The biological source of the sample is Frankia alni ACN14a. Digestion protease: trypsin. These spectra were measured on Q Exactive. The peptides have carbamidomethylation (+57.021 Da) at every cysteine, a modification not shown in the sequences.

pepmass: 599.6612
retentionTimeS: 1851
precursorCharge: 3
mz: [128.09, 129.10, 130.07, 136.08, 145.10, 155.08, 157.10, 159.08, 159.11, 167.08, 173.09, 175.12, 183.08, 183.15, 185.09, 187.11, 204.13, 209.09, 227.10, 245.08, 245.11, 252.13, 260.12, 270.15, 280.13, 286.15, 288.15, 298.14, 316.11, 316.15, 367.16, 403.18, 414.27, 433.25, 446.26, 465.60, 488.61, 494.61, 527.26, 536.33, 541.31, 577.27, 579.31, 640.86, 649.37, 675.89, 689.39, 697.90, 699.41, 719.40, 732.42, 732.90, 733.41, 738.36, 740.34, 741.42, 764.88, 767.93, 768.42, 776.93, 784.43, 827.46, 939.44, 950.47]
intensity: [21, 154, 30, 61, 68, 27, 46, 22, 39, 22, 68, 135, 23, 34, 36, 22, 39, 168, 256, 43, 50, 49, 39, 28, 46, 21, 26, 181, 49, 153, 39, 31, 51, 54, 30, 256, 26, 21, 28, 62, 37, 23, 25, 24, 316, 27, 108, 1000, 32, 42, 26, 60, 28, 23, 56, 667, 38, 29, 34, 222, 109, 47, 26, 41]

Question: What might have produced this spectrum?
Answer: [+42.0106]-TTASPPEFVKRPTPAR, probability 99%

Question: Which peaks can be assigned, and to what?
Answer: internal-TA-CO (145.10), internal-TA-H2O (155.08), internal-SP-CO (157.10), internal-AS (159.08), internal-SP-H2O (167.08), internal-TA (173.09), y1 (175.12), internal-SP (185.09), b2-H2O (227.10), b2 (245.11), internal-TPA-H2O (252.13), internal-TAS (260.12), internal-TPA (270.15), a3 (288.15), b3-H2O (298.14), b3 (316.15), b4 (403.18), y13^3 (494.61), y9^2 (536.33), y5 (541.31), y11-NH3^2 (640.86), y11^2 (649.37), y12-NH3^2 (689.39), y12^2 (697.90), y13-H2O^2 (732.42), y13-NH3^2 (732.90), y13^2 (741.42), y14-H2O^2 (767.93), y14-NH3^2 (768.42), y14^2 (776.93), y15^2 (827.46)